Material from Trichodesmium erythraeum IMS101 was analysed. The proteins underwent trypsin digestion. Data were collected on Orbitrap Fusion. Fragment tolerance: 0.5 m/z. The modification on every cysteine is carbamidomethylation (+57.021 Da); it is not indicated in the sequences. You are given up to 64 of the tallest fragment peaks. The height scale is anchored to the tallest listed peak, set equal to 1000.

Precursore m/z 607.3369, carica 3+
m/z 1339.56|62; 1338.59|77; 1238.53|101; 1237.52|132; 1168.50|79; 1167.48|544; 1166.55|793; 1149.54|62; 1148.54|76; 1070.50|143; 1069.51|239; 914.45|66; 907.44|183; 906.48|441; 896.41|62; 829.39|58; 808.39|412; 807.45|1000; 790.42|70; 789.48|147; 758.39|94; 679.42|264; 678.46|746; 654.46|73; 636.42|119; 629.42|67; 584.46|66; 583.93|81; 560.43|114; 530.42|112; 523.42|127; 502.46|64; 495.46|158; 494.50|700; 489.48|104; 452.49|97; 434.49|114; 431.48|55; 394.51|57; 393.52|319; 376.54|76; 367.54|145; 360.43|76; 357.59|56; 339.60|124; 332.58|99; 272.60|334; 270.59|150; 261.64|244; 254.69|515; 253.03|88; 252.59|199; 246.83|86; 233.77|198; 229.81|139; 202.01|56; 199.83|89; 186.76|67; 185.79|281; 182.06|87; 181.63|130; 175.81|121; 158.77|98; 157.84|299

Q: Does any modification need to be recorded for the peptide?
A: No, none to report.

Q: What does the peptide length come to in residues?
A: Number of residues: 17.

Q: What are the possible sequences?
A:
- ALSLPTAPYVEALTFAR | 0.99

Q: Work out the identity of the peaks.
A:
376.54	b8²⁺
393.52	y3
394.51	y3+i
494.50	y4
495.46	y4+i
583.93	y10²⁺
636.42	b7-H2O
654.46	b7
678.46	y6
679.42	y6+i
789.48	y7-H2O
807.45	y7
808.39	y7+i
896.41	b9-H2O
906.48	y8
907.44	y8+i
914.45	b9
1069.51	y9
1070.50	y9+i
1148.54	y10-H2O
1149.54	y10-H2O+i
1166.55	y10
1167.48	y10+i
1237.52	y11
1238.53	y11+i
1338.59	y12
1339.56	y12+i

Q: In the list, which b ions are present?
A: b7, b8 and b9.

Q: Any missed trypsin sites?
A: No.

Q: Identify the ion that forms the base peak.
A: The peak at m/z 807.45 is y7: the last 7 residues (EALTFAR), charge 1+.

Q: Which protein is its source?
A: Phycobilisome protein (Tery_0996, Q117F0), residues 119 to 135.